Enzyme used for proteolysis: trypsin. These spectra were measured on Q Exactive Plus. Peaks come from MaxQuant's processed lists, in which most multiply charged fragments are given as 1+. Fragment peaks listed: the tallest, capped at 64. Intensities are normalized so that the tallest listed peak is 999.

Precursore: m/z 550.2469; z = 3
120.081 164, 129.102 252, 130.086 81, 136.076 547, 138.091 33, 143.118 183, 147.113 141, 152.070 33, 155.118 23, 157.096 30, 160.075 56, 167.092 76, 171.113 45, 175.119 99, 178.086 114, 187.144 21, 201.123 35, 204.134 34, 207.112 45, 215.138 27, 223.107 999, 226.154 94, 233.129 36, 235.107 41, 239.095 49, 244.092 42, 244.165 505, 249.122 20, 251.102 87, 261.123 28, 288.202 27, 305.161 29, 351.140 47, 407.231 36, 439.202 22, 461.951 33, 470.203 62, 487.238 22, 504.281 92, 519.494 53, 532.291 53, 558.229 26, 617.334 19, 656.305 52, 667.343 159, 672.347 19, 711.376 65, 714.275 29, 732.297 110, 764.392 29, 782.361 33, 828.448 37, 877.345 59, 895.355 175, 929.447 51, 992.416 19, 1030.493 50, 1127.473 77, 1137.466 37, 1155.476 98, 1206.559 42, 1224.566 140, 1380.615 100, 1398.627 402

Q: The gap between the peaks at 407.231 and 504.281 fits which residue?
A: Observed difference: 97.050. Matching residue: proline (P). Residue mass: 97.053.

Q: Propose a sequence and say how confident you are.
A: SYSSH(cam)TFDYPYPK [highly likely, 90%]

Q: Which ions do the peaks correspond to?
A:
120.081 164 [Imm-F], 129.102 252 [y1-H2O], 130.086 81 [y1-NH3], 136.076 547 [Imm-Y], 138.091 33 [none], 143.118 183 [none], 147.113 141 [y1], 152.070 33 [none], 155.118 23 [none], 157.096 30 [none], 160.075 56 [none], 167.092 76 [none], 171.113 45 [none], 175.119 99 [none], 178.086 114 [none], 187.144 21 [none], 201.123 35 [none], 204.134 34 [none], 207.112 45 [none], 215.138 27 [none], 223.107 999 [a2], 226.154 94 [y2-H2O], 233.129 36 [YP-CO internal], 235.107 41 [none], 239.095 49 [none], 244.092 42 [none], 244.165 505 [y2], 249.122 20 [TF internal], 251.102 87 [b2], 261.123 28 [YP internal], 288.202 27 [none], 305.161 29 [none], 351.140 47 [none], 407.231 36 [y3], 439.202 22 [none], 461.951 33 [none], 470.203 62 [SSH(cam)T internal], 487.238 22 [none], 504.281 92 [y4], 519.494 53 [none], 532.291 53 [none], 558.229 26 [H(cam)TFD internal], 617.334 19 [none], 656.305 52 [y10++], 667.343 159 [y5], 672.347 19 [none], 711.376 65 [none], 714.275 29 [none], 732.297 110 [none], 764.392 29 [none], 782.361 33 [y6], 828.448 37 [none], 877.345 59 [none], 895.355 175 [none], 929.447 51 [y7], 992.416 19 [none], 1030.493 50 [y8], 1127.473 77 [none], 1137.466 37 [none], 1155.476 98 [none], 1206.559 42 [y9-H2O], 1224.566 140 [y9], 1380.615 100 [y11-H2O], 1398.627 402 [y11]

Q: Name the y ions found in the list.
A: y1, y2, y3, y4, y5, y6, y7, y8, y9, y10 and y11.

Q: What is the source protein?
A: Peptidase M1 membrane alanine aminopeptidase domain-containing protein (SAMN05444388_101130, A0A1M5FVS1), residues 373 to 385 (not unique: other genes encoding it, 1).